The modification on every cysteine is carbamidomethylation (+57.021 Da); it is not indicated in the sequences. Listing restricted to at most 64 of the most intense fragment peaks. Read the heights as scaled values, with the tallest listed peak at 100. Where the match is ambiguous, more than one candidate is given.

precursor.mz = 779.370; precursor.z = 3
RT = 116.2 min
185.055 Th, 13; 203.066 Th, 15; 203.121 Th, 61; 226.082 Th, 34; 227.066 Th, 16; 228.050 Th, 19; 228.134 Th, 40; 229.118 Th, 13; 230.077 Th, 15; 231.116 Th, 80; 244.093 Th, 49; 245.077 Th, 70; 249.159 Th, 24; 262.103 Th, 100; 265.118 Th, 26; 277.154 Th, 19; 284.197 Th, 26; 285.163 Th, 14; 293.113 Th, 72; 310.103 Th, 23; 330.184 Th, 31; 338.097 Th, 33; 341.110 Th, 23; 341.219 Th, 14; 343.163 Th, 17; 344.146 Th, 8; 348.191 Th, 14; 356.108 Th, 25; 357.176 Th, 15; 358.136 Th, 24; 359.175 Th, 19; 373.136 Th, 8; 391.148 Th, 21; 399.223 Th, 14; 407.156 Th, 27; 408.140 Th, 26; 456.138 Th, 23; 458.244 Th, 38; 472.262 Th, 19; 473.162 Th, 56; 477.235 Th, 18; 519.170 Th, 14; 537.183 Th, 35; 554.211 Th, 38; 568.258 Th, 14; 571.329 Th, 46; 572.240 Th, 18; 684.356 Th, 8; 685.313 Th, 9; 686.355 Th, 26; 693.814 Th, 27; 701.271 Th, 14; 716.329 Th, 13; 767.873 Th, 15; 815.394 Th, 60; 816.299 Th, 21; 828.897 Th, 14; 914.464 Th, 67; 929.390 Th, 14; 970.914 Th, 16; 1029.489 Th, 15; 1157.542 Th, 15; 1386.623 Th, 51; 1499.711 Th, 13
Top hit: VMVQLDEVDQNDLVAIYENE
Probability correct: 0.99
Monoisotopic mass: 2335.0890 Da
Bond coverage: 14 of 19
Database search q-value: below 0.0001
Order taken from the database: V1-M2, N11-D12, V14-I16, N19-E20
Ions assigned: a2 203.121, VQ internal 228.134, LD internal 229.118, ND internal 230.077, b2 231.116, y2-H2O 244.093, y2-NH3 245.077, IY-CO internal 249.159, y2 262.103, YE-CO internal 265.118, IY internal 277.154, LVA internal 284.197, YE internal 293.113, b3 330.184, VQL internal 341.219, VDQ internal 343.163, DEV internal 344.146, AIY internal 348.191, QLD internal 357.176, DQN internal 358.136, MVQ internal 359.175, y3-H2O 373.136, y3 391.148, DLVA internal 399.223, YEN internal 407.156, b4 458.244, MVQL internal 472.262, DQND internal 473.162, AIYE internal 477.235, y4-NH3 537.183, y4 554.211, b5 571.329, b6 686.355, b7 815.394, b8 914.464, b9 1029.489, b10 1157.542, b12 1386.623, b13 1499.711

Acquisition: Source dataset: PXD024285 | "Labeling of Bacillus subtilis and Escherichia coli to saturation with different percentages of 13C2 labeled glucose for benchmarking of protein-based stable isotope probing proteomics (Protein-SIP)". Species in the dataset: Escherichia coli and Bacillus subtilis subsp. subtilis 6051-HGW. Recorded for this sample: strain: ATCC 6051; material: cells; medium: Bacillus minimal medium with glucose; treatment: glucose-2-13C labeling; dose: 0% 13C2 glucose (natural abundance). Proteolytic enzyme: trypsin. Spectra were acquired by HCD fragmentation; the instrument was Q Exactive Plus.